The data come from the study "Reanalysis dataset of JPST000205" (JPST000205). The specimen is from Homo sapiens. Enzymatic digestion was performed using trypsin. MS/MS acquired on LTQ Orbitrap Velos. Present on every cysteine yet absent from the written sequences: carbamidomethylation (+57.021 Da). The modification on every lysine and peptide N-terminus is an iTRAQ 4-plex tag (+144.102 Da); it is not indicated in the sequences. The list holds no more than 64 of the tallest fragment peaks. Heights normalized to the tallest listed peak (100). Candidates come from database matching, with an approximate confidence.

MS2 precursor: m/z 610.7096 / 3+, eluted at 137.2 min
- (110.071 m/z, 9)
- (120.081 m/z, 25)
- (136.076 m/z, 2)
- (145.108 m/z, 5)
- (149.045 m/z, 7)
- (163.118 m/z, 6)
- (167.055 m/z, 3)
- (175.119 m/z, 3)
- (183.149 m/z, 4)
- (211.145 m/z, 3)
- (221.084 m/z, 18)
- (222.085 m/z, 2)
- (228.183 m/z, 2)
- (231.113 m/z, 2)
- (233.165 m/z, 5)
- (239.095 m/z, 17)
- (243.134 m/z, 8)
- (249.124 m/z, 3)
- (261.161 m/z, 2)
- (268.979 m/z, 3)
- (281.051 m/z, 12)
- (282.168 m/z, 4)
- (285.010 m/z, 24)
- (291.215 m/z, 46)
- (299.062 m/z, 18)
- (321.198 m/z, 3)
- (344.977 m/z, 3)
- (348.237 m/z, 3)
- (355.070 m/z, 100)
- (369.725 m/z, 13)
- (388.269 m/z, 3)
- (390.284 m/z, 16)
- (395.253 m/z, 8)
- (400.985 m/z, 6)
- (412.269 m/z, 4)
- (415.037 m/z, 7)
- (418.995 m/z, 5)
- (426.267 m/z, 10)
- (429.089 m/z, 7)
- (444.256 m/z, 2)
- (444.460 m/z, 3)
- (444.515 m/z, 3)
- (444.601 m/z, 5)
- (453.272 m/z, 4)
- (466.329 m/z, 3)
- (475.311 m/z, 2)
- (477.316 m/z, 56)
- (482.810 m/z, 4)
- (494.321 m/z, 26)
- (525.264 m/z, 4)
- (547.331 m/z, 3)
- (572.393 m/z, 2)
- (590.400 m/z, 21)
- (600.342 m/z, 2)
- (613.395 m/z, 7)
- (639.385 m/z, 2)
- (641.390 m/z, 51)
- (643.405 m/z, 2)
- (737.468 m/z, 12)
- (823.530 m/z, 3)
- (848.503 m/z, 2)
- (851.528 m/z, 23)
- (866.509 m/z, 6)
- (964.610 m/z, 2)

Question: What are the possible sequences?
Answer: HLVFPLLEFLSVK
Match probability: 99%

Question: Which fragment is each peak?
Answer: 291.215: y(1), 390.284: y(2), 477.316: y(3), 590.400: y(4), 737.468: y(5), 866.509: y(6), 282.168: b(1), 395.253: b(2), 494.321: b(3), 641.390: b(4), 321.198: b(4)(2+), 369.725: b(5)(2+), 851.528: b(6), 426.267: b(6)(2+), 964.610: b(7), 482.810: b(7)(2+), 547.331: b(8)(2+), 572.393: y(4)-H2O, 848.503: y(6)-H2O, 466.329: a(3), 613.395: a(4), 823.530: a(6), 183.149: internal-PL-CO, 211.145: internal-PL, 233.165: internal-FL-CO, 243.134: internal-LE, 261.161: internal-FL, 453.272: internal-PLLE, 600.342: internal-PLLEF, 110.071: imm H, 120.081: imm F, 145.108: cleaved tag

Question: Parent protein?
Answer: Eukaryotic translation initiation factor 3 subunit E (EIF3E, P60228), residues 17 to 29.

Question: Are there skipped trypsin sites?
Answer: No site was missed.